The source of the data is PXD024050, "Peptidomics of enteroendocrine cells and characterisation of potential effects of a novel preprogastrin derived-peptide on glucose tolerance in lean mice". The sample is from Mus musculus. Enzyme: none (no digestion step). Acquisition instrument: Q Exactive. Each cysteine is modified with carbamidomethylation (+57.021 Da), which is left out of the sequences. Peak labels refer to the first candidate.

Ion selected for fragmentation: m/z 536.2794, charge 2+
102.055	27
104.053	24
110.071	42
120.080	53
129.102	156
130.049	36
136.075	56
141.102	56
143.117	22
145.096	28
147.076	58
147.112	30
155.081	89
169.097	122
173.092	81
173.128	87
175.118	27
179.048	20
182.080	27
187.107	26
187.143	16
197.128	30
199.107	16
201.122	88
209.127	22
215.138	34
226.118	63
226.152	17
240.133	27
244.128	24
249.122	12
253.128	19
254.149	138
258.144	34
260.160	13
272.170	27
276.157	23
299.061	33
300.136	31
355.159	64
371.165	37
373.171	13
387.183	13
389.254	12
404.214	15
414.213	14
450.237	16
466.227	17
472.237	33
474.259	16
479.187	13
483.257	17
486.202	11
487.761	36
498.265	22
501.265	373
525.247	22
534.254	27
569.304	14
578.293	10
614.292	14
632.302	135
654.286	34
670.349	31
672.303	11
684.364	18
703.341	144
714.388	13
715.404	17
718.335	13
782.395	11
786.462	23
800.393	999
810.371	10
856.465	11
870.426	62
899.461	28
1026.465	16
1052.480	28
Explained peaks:
m/z 147.112: y1
m/z 276.157: y2
m/z 404.214: y3
m/z 501.265: y4
m/z 632.302: y5
m/z 703.341: y6
m/z 800.393: y7
m/z 899.461: y8
m/z 450.237: y8^2
m/z 173.092: b2
m/z 129.102: y1-18
m/z 258.144: y2-18
m/z 387.183: y3-17
m/z 483.257: y4-18
m/z 614.292: y5-18
m/z 155.081: b2-18
m/z 254.149: b3-18
m/z 145.096: a2
m/z 141.102: internal PA-28
m/z 169.097: internal PA
m/z 173.128: internal TV-28
m/z 197.128: internal VP
m/z 201.122: internal TV
m/z 226.118: internal PQ
m/z 300.136: internal PAM
m/z 355.159: internal PQE
m/z 486.202: internal MPQE
m/z 525.247: internal PAMPQ
m/z 654.286: internal PAMPQE
m/z 102.055: E immonium
m/z 104.053: M immonium
Sequence: ATVPAMPQEK (prob. 0.99)
Modified residues: none; Elemental formula: C46H78N12O15S; Monoisotopic mass: 1070.5430 Da; Precursor mass error: +1.1 ppm; Bond coverage: 8 of 9; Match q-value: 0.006; Source protein: Ribosome-binding protein 1 (Rrbp1, Q99PL5); Residues: 122-131; Protein's organism: Mus musculus; Neutral mass: 1070.544 Da; Order not fixed by the main ion series: A1-T2